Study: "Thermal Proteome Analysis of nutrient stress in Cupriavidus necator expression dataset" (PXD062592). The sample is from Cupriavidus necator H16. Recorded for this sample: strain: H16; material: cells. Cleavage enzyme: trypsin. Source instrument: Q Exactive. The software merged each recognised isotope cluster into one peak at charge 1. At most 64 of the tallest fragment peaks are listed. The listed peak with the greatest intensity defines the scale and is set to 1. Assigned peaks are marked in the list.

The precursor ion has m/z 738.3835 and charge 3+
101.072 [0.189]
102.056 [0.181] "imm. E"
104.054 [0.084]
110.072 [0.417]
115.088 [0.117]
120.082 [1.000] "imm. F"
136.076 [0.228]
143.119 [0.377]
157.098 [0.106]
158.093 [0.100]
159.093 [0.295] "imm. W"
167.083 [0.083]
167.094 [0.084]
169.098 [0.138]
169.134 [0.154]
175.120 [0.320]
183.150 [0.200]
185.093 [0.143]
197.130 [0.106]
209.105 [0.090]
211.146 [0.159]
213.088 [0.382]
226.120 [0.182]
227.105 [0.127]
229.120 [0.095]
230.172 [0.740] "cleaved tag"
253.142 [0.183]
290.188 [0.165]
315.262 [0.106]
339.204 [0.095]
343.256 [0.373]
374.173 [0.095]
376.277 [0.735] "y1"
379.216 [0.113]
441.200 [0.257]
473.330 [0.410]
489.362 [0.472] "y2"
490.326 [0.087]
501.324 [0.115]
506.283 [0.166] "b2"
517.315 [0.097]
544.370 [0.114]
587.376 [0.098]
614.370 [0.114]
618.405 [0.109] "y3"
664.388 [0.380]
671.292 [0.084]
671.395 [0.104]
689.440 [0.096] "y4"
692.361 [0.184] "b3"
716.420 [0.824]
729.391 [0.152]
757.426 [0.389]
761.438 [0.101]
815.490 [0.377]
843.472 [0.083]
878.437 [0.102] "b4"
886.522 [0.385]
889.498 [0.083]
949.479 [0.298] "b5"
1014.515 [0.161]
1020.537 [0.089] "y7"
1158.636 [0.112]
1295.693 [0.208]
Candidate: [TMT6plex]-FEWWAFPSEDAEIK[TMT6plex]
Confidence: 99%
Chemical formula: C101[13C]8H151N19[15N]2O28; Calculated monoisotopic mass: 2212.1247 Da; Mass error: +1.8 ppm; Share of listed intensity explained: 31%; Taxon: Cupriavidus necator; Residues whose order the peaks leave open: F1-E2, F6-P7, S8-D10